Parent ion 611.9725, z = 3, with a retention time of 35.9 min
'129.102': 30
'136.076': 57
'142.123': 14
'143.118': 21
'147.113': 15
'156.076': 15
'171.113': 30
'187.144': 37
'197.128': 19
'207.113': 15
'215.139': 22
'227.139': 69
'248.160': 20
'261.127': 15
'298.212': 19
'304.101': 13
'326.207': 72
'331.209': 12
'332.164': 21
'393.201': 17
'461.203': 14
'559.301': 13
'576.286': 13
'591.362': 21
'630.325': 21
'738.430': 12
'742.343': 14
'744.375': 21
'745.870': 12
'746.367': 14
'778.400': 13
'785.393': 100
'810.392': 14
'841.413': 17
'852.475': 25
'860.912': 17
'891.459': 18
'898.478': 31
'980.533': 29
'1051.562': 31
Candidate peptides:
  LTEAQAEHIVAM(+15.99)FETK (fairly high, 90%)
Modifications: oxidation on M12; Calculated mass: 1832.8979 Da; Error: -1.2 ppm; Backbone bonds with an ion: 7 of 15
Peak identities:
y1-H2O+	129.102
y1+	147.113
a2+	187.144
b2-H2O+	197.128
b2+	215.139
y2+	248.160
y6+	742.343
y13++	745.870
y13++ M+1	746.367
y14++	810.392
y7+	841.413
y15++	860.912

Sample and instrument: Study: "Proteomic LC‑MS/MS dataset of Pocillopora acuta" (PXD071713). The sample is from Pocillopora acuta. The study asks which coral proteins change at the onset of metamorphosis, from swimming planula to the metamorphosis-committed settler (stage 4). Pools of larvae from distinct brooding Pocillopora acuta parent colonies were sampled at both stages to consider maternal carry-over effects. Conditions of this sample: material: whole larvae (pool of 10); time: planula larva. The digestion used trypsin. The mass spectrometer used was Q Exactive HF, with HCD as the fragmentation method.